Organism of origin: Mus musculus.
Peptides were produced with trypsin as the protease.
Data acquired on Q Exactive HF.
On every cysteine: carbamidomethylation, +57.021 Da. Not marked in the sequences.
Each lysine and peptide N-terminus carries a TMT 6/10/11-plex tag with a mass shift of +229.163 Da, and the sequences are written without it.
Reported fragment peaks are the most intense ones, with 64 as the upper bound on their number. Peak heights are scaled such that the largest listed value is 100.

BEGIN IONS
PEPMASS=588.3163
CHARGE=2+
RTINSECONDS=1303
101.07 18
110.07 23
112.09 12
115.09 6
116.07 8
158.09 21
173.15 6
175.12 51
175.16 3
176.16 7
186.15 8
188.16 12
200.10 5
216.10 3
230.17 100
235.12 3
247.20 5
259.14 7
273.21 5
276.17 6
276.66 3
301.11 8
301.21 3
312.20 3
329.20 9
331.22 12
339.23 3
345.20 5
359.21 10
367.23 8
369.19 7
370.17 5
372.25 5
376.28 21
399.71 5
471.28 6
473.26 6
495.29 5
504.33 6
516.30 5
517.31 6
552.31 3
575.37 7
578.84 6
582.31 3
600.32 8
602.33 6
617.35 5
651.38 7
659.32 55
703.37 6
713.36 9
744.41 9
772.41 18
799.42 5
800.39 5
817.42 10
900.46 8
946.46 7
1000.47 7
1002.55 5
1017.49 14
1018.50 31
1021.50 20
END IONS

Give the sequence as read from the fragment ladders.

The precursor at m/z 588.3163 with charge 2+ has a neutral mass of 1174.618 Da.

Start at 19.018 (water plus a proton) and follow the y series from the C-terminus:
y1 175.12: +156.10 = R
y2 276.17: +101.05 = T
y4 517.31: +241.14 = a gap that could be L/I + Q
y? 703.37: +186.06 = a gap that could be W, or A + D, or E + G
y? 817.42: +114.05 = N
From the final y ion to the full peptide (MH+): 358.21 = E with the terminal +229.16

b-ion series, N-terminus onward, starting at 1.007 (a proton):
b1 359.21: +358.20 = E with the terminal +229.16
b2 473.26: +114.05 = N
b? 659.32: +186.06 = a gap that could be W, or A + D, or E + G
b? 772.41: +113.09 = L/I
b? 900.46: +128.05 = Q
From: last b ion; to: whole peptide (MH+ - H2O); difference: 257.15 = a gap that could be R + T

These singly charged ions give only part of the sequence: EN[186.06]LQTR. Leu and Ile weigh the same, so both are written L.

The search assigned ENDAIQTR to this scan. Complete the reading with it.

186.06 Da is DA, whose residues add up to 186.064.
Calculated mass 1174.615 Da; observed 1174.618 Da.

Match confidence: confident, 99%
Assigned peaks:
101.07	immonium Q
112.09	immonium R-NH3
158.09	y1-NH3+
175.12	y1+
230.17	cleaved tag
259.14	y2-NH3+
276.17	y2+
301.11	internal NDA
331.22	a1+
359.21	b1+
473.26	b2+
517.31	y4+
659.32	b4+
703.37	y6+
744.41	a5+
772.41	b5+
800.39	y7-NH3+
817.42	y7+
900.46	b6+